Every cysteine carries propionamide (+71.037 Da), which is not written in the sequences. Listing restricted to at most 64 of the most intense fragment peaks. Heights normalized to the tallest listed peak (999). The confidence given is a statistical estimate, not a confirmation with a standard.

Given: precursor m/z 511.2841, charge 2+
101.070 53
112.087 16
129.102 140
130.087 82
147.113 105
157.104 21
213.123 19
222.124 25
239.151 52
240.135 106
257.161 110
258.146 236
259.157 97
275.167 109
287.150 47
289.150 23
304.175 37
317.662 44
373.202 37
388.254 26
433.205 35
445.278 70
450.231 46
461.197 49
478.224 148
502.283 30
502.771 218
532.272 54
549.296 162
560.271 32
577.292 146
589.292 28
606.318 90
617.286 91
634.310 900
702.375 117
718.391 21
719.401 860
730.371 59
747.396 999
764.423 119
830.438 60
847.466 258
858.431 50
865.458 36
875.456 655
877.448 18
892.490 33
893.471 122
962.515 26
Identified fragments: y1+ +K 147.11; y2+ +Q 275.17; y3+ +L 388.25; y4+ +G 445.28; y6+ +CV 718.39; y7+ +F 865.46; b2+ +RF 304.18; b3+ +C 478.22; b4+ +V 577.29; b4++ 289.15; b5+ +G 634.31; b5++ 317.66; b6+ +L 747.40; b7+ +Q 875.46; y1-H2O+ 129.10; y1-NH3+ 130.09; y2-H2O+ 257.16; y2-NH3+ 258.15; b2-NH3+ 287.15; b3-NH3+ 461.20; b4-NH3+ 560.27; b5-NH3+ 617.29; b6-NH3+ 730.37; b7-NH3+ 858.43; a3+ 450.23; a4+ 549.30; a5+ 606.32; a6+ 719.40; a7+ 847.47; p-H2O++ 502.28; p-NH3++ 502.77; Q immonium 101.07; R-NH3 immonium 112.09
Likeliest peptide: RFCVGLQK
Confidence: almost certain, 99%
Other contenders: none found
Molecular formula: C45H76N14O11S | Error: -0.2 ppm | Matched intensity: 86% | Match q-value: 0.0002 | Observed mass: 1020.554 Da

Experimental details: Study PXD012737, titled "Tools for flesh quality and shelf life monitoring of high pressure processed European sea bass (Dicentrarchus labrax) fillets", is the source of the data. The sample was obtained from Dicentrarchus labrax. Recorded for this sample: run type: pooled QC. The digesting enzyme was trypsin. Instrument | TripleTOF 5600.